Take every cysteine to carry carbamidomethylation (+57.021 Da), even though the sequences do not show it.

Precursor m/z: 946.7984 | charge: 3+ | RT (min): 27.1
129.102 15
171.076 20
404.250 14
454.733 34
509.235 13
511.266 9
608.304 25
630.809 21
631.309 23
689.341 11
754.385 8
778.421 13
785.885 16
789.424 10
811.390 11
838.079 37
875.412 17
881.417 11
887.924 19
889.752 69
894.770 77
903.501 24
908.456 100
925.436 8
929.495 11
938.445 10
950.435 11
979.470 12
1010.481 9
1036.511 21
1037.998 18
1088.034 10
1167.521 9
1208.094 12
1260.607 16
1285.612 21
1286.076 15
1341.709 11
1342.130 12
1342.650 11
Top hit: GVP[Oxidation]GPP[Oxidation]GAVGPAGKDGEAGAQGAPGPAGPAGER
Confidence: outside chance, 35%
Marked peaks: y10 at 908.456 | y31+++ at 894.770 | y10++ at 454.733 | y12 at 1036.511 | y20-H2O++ at 887.924 | y24++ at 1037.998 | a2 at 129.102 | internal P[Oxidation]GPP[Oxidation]GA at 509.235 | y28++ at 1208.094 | y9 at 811.390 | y5-H2O at 511.266 | y21++ at 925.436 | y8 at 754.385

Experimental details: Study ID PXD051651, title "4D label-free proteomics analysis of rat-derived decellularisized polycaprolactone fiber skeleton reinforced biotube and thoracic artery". Source species: Rattus norvegicus. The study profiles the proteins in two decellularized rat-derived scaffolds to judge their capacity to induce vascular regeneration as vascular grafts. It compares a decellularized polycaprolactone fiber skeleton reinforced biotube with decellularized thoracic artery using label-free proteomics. Decellularized scaffolds trypsin-digested; peptides separated on EASY-nLC 1000 nano-UHPLC, NSI ionization, analysed label-free (4D) on Orbitrap Exploris 480. The digesting enzyme was trypsin. Fragmented using HCD.